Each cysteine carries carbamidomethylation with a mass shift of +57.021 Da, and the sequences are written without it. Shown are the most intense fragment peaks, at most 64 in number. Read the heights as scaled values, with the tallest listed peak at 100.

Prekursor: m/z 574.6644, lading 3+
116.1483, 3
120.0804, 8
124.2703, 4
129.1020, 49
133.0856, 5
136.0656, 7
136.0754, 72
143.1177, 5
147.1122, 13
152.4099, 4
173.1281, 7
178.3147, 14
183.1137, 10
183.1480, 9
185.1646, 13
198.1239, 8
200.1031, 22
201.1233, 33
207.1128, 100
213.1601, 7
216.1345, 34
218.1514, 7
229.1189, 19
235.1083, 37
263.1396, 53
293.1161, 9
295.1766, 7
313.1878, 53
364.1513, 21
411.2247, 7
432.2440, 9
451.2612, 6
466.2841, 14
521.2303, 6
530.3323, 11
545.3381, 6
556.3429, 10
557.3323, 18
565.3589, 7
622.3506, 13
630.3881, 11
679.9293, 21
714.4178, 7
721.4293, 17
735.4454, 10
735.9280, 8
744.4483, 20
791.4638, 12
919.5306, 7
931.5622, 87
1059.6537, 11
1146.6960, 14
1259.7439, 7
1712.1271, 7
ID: AYEVISKPIVYQIAK 99%
Modifications: none | Monoisotopic mass: 1720.9764 Da | Explained intensity: 79% | Backbone bonds with an ion: 10 of 14 | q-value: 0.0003 | Stretches of unproven order: A1-Y2, P8-I9, Y11-I13
Ions assigned:
116.1483, 3 none
120.0804, 8 none
124.2703, 4 none
129.1020, 49 y1-H2O
133.0856, 5 none
136.0656, 7 none
136.0754, 72 imm. Y
143.1177, 5 none
147.1122, 13 y1
152.4099, 4 none
173.1281, 7 none
178.3147, 14 none
183.1137, 10 none
183.1480, 9 none
185.1646, 13 internal VI-CO
198.1239, 8 internal SK-H2O
200.1031, 22 none
201.1233, 33 y2-NH3
207.1128, 100 a2
213.1601, 7 internal VI
216.1345, 34 internal SK
218.1514, 7 y2
229.1189, 19 internal EV
235.1083, 37 b2
263.1396, 53 internal VY
293.1161, 9 internal YE
295.1766, 7 internal SKP-H2O
313.1878, 53 internal SKP
364.1513, 21 b3
411.2247, 7 none
432.2440, 9 none
451.2612, 6 none
466.2841, 14 y8 2+
521.2303, 6 none
530.3323, 11 y9 2+
545.3381, 6 none
556.3429, 10 none
557.3323, 18 none
565.3589, 7 none
622.3506, 13 y5
630.3881, 11 y11 2+
679.9293, 21 y12 2+
714.4178, 7 internal PIVYQI
721.4293, 17 y6
735.4454, 10 y13-H2O 2+
735.9280, 8 y13-NH3 2+
744.4483, 20 y13 2+
791.4638, 12 none
919.5306, 7 none
931.5622, 87 y8
1059.6537, 11 y9
1146.6960, 14 y10
1259.7439, 7 none
1712.1271, 7 none

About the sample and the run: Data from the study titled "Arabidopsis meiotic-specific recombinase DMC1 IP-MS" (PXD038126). Origin (species): Arabidopsis thaliana. Experimental condition: treatment: anti-FLAG immunoprecipitation. The protease here was trypsin. Precursors were fragmented using HCD; instrument: Orbitrap Fusion Lumos.